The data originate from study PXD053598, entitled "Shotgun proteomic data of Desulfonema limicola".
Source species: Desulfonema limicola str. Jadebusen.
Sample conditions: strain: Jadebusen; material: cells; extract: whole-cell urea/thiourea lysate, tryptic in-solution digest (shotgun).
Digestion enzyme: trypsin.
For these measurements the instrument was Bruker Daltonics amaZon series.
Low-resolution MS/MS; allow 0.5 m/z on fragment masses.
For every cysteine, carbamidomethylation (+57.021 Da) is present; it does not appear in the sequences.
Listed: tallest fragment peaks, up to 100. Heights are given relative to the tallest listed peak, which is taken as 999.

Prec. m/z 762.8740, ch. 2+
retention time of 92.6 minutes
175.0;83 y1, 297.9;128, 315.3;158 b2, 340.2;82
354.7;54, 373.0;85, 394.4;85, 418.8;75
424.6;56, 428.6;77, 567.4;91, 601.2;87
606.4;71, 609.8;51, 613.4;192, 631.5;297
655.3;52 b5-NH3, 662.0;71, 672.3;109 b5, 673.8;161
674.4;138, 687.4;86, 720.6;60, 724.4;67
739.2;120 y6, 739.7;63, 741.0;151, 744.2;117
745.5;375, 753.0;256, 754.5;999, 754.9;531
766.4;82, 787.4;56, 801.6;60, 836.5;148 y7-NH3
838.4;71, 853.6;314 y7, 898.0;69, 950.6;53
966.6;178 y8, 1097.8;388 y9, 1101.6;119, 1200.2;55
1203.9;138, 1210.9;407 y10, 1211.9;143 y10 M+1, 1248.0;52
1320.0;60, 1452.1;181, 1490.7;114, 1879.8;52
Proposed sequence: WQIMINGESYKR
Certainty: 99%
Also possible: none
Modifications: none | Formula: C68H105N19O19S | Calculated mass: 1523.7555 Da | Explained intensity: 27% | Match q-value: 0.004 | Source protein: AprA (aprA, A6YCU1) | Location: 155-166 | Precursor neutral mass: 1523.733 Da | Residues the ladder does not order: W1-Q2, G7-K11